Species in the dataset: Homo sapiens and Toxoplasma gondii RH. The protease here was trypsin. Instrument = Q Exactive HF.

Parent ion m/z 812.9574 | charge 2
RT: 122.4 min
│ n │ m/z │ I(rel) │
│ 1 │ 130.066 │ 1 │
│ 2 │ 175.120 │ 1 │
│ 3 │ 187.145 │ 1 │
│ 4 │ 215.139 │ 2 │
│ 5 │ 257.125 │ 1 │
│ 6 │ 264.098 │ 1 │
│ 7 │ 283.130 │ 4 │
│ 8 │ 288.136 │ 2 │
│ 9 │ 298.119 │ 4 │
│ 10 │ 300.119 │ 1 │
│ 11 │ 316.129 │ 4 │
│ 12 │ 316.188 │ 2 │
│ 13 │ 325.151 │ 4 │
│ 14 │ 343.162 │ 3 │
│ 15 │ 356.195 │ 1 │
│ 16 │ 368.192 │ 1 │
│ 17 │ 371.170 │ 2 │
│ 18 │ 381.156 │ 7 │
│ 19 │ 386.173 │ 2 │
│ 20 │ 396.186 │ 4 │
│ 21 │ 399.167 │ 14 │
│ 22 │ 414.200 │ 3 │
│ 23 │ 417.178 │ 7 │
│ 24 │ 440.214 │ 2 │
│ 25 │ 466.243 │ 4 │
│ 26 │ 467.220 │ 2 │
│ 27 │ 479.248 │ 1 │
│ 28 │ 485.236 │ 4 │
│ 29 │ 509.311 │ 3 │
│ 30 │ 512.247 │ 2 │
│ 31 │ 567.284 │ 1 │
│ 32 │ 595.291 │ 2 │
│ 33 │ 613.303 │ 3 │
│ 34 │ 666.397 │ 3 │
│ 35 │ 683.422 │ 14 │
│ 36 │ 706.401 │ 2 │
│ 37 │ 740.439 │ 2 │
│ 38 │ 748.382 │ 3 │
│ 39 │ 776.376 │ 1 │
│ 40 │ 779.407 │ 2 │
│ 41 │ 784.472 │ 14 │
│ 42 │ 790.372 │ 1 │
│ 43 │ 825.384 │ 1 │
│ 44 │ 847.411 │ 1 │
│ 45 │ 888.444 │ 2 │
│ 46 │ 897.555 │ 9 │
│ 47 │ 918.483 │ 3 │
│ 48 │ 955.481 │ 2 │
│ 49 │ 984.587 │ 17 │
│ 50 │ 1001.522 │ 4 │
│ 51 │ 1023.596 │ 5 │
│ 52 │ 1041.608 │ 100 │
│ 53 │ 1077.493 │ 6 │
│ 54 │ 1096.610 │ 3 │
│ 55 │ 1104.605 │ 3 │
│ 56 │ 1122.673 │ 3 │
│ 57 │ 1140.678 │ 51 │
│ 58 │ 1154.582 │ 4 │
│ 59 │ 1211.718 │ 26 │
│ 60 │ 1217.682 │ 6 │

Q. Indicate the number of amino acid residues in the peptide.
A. Its length is 16 residues.

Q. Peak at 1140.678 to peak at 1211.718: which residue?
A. The interval measures 71.040 and matches alanine (A), residue mass 71.037.

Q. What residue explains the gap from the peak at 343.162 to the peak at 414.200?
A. The gap is 71.038, which matches alanine (A), residue mass 71.037.

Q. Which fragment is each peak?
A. 175.120 = y1, 683.422 = y6, 784.472 = y7, 897.555 = y8, 984.587 = y9, 1041.608 = y10, 1140.678 = y11, 1211.718 = y12, 343.162 = b3, 414.200 = b4, 485.236 = b5, 666.397 = y6-NH3, 1023.596 = y10-H2O, 1122.673 = y11-H2O, 325.151 = b3-H2O, 396.186 = b4-H2O, 567.284 = b6-NH3, 187.145 = LT-CO internal, 215.139 = LT internal, 257.125 = NAA internal, 356.195 = VNAA internal, 509.311 = PVQAL internal

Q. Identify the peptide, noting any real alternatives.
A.
* EVNAAVGSLTPVQALR, 99%